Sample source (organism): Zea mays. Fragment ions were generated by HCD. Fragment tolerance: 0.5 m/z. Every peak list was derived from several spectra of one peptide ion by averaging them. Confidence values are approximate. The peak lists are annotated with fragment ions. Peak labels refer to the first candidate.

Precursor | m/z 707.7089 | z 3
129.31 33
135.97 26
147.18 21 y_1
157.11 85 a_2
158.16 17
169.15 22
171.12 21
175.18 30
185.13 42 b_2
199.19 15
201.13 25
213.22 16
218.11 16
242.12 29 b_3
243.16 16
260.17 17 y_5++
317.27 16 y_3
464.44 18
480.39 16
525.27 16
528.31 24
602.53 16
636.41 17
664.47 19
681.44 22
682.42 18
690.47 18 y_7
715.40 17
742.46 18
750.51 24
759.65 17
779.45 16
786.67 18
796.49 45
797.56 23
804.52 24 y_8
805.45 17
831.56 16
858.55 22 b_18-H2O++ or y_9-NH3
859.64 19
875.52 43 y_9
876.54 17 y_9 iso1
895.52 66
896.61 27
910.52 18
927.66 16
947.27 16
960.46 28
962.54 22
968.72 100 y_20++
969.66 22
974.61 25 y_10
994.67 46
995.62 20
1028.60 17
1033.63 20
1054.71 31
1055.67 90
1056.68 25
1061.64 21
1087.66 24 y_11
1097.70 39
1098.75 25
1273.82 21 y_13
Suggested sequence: ALGGN(+0.98)SPIHSVLVANNGMAAVK, 0.95
Calculated mass: 2120.1048 Da
Cleavages seen: 11 of 21
Stretches of unproven order: A1-L2, G4-H9, S10-V11, N16-G17, M18-A19, A20-V21